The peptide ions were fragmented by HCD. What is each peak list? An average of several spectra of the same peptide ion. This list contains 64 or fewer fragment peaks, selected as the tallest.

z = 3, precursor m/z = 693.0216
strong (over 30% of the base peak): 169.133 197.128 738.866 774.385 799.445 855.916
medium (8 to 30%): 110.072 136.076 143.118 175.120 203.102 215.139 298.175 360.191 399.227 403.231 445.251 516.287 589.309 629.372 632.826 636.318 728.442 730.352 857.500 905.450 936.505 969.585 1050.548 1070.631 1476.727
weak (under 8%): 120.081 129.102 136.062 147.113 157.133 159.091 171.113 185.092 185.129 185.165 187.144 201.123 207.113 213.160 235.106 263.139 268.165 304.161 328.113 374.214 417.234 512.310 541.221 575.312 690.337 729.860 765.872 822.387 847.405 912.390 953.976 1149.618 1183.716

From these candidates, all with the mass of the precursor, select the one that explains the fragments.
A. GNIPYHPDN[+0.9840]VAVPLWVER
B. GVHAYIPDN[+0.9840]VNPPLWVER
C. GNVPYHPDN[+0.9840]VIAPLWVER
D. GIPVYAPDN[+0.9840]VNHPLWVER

Pick D, GIPVYAPDN[+0.9840]VNHPLWVER.

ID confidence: 99%
Fragment ions:
175.120: y1
304.161: y2
403.231: y3
589.309: y4
799.445: y6
936.505: y7
1050.548: y8
1149.618: y9
575.312: y9^2
632.826: y10^2
690.337: y11^2
1476.727: y12
738.866: y12^2
774.385: y13^2
855.916: y14^2
905.450: y15^2
953.976: y16^2
636.318: y16^3
171.113: b2
268.165: b3
729.860: y12-18^2
730.352: y12-17^2
765.872: y13-17^2
847.405: y14-17^2
143.118: a2
169.133: int. PV-28
197.128: int. PV
207.113: int. YA-28
235.106: int. YA
263.139: int. VY
328.113: int. PDN[+0.9840]
360.191: int. PVY
541.221: int. PDN[+0.9840]VN
110.072: Imm-H
136.076: Imm-Y
159.091: Imm-W